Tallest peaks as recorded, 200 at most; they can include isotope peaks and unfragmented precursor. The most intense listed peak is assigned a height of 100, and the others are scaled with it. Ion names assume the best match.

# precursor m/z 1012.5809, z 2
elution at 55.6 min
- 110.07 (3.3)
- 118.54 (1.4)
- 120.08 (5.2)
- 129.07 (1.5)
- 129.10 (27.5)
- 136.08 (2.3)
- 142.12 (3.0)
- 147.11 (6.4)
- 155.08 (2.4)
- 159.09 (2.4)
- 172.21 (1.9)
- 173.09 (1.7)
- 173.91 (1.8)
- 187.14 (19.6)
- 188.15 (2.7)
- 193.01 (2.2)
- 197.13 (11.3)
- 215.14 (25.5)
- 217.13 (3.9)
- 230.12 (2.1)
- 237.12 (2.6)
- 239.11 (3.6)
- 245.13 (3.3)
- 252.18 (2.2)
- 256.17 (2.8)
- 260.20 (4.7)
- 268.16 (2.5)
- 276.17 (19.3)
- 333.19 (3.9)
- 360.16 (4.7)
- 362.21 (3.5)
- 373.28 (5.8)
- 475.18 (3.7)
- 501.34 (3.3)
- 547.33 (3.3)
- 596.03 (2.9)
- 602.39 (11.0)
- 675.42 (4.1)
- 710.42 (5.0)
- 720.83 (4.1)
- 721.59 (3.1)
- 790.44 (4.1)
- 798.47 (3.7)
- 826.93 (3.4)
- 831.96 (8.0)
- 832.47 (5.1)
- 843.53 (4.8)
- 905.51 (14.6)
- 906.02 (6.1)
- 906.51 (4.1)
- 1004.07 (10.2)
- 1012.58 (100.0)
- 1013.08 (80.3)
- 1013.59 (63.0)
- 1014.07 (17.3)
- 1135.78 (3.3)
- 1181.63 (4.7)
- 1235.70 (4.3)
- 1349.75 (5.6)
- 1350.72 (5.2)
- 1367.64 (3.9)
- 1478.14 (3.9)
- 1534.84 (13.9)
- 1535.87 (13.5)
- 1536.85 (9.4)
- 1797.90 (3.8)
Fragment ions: imm(F) 120.08, y1-H2O 129.10, imm(Y) 136.08, y1 147.11, a2 187.14, a2 M+1 188.15, b2-H2O 197.13, b2 215.14, internal TQ 230.12, y2 260.20, internal FK 276.17, internal FKG 333.19, b3 362.21, y3 373.28, y4 501.34, b5 547.33, y5 602.39, b6 675.42, b7 790.44, y14²⁺ 831.96, y14²⁺ M+1 832.47, y7 843.53, y15²⁺ 905.51, y15²⁺ M+1 906.02, precursor-NH3²⁺ 1004.07, precursor²⁺ 1012.58, precursor²⁺ M+1 1013.08, precursor²⁺ M+2 1013.59, b10 1181.63, y11 1349.75, y13 1534.84
Top hit: TLFKGKDYLDQLTQILK, near certain
PTMs: none
Molecular formula: C94H154N22O27
Explained intensity: 77%
Bond coverage: 12 of 16
Order not fixed by the main ion series: T1-L2, Y8-D10, Q11-L12

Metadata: Organism of origin: Homo sapiens. Digestion was done with trypsin. Ion dissociation was performed by HCD.